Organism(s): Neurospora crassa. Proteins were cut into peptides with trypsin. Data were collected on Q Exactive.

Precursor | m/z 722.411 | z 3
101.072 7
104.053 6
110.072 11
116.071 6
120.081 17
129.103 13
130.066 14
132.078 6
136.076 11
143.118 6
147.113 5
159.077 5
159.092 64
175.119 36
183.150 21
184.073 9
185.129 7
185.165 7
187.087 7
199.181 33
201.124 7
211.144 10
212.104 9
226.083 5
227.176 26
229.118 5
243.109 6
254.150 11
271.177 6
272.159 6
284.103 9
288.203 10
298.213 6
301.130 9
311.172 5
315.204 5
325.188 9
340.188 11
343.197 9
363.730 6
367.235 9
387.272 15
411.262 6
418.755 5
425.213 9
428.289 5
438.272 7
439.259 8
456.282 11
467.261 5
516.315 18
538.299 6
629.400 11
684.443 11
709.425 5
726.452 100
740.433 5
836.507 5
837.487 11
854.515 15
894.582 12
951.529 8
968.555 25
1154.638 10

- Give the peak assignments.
  175.12: y1, 288.20: y2, 387.27: y3, 516.32: y4, 629.40: y5, 315.20: y5^2, 726.45: y6, 363.73: y6^2, 854.52: y7, 968.56: y8, 1154.64: y9, 227.18: b2, 298.21: b3, 456.28: b5, 740.43: b9, 271.18: y2-NH3, 709.43: y6-NH3, 836.51: y7-H2O, 837.49: y7-NH3, 418.76: y7-H2O^2, 951.53: y8-NH3, 367.24: b4-H2O, 438.27: b5-H2O, 199.18: a2, 428.29: a5, 159.08: internal AS, 183.15: internal PI-CO, 185.13: internal LA, 201.12: internal LS, 211.14: internal PI, 229.12: internal EV, 243.11: internal NQ, 254.15: internal LAS-H2O, 272.16: internal LAS, 301.13: internal WN, 340.19: internal PIE, 343.20: internal LASA, 439.26: internal PIEV, 101.07: immonium Q, 159.09: immonium W

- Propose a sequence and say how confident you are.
  ILASALGGGLSAWNQPIEVIR
Match probability: 0.99

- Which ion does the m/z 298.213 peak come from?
  m/z 298.213 = b3; the first 3 residues (ILA), charge 1+.

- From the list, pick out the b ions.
  b2, b3, b5 and b9.

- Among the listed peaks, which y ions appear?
  y1, y2, y3, y4, y5, y6, y7, y8 and y9.